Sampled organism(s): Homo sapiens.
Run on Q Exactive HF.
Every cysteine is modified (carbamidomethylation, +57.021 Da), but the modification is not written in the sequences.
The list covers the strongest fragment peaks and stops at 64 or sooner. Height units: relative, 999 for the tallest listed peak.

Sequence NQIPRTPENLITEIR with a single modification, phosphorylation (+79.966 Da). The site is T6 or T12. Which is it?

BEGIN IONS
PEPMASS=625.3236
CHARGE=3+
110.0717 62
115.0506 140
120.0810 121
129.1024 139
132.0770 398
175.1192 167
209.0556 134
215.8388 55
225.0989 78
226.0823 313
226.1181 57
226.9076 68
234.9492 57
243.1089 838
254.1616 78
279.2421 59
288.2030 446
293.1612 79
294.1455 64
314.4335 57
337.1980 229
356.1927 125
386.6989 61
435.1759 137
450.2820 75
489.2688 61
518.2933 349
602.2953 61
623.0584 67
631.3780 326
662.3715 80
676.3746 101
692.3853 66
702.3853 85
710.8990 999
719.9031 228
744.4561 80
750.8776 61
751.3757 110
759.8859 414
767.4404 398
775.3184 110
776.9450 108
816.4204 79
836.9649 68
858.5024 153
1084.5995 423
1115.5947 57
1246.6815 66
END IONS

The peptide is NQIPRT[Phospho]PENLITEIR, with the modification on T6. The fragment evidence, y(4) at 518.2933, y(5) at 631.3780 and y(9) at 1084.5995, agrees with T6 but not with T12.

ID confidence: confident
Ion assignments:
- y(1), 175.12
- y(2), 288.20
- y(4), 518.29
- y(5), 631.38
- y(6), 744.46
- y(7), 858.50
- y(9), 1084.60
- y(12)++, 759.89
- b(2), 243.11
- b(3), 356.19
- y(11)-H3PO4++, 662.37
- y(12)-H3PO4++, 710.90
- y(12)-H2O++, 750.88
- y(12)-NH3++, 751.38
- y(13)-H3PO4++, 767.44
- b(2)-H2O, 225.10
- b(2)-NH3, 226.08
- b(6)-H3PO4, 692.39
- internal PR, 254.16
- internal PRT[Phospho], 435.18
- internal PRT[Phospho]PEN, 775.32